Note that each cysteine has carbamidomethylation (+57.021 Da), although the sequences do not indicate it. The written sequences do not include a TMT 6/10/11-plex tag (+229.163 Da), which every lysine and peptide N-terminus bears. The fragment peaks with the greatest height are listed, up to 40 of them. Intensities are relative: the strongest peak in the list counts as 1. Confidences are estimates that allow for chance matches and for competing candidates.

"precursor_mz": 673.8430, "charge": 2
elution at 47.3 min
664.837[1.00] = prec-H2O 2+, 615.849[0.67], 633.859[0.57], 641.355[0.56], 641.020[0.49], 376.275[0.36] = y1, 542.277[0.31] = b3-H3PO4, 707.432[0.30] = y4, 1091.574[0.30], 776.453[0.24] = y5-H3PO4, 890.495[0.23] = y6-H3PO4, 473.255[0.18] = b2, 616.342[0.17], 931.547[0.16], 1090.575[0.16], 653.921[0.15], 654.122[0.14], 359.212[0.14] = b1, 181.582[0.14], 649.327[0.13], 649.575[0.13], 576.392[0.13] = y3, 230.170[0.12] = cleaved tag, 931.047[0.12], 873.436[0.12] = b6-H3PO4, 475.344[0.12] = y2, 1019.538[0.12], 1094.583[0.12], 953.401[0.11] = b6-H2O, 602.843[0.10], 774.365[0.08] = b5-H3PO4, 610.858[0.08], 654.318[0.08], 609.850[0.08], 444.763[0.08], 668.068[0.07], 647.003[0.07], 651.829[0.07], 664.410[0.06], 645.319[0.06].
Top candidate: ENS[Phospho]MTVK
Match confidence: almost certain
Calculated mass: 1345.6718 Da; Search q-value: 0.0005; Protein: Splicing factor Cactin (PF3D7_0804000, Q8IAN8); Protein's organism: Plasmodium falciparum

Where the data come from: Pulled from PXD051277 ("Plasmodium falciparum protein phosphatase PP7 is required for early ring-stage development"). The sample was sourced from Plasmodium falciparum 3D7. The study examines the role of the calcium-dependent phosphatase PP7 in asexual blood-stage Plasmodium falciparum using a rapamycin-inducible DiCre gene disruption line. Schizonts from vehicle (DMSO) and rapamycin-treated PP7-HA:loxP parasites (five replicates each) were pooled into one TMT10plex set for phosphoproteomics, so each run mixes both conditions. The sample: strain: 3D7 DiCre PP7-HA:loxP; material: schizonts (saponin-lysed parasite pellet); medium: RPMI 1640 with Albumax II in human erythrocytes; extract: SMOAC phosphopeptide enrichment, basic reversed-phase fractionation; tmt channels: vehicle (DMSO) vs rapamycin-induced PP7 disruption, 5 each; fraction: fraction 4. Digestion: trypsin. MS/MS on Orbitrap Eclipse, fragmentation by CID.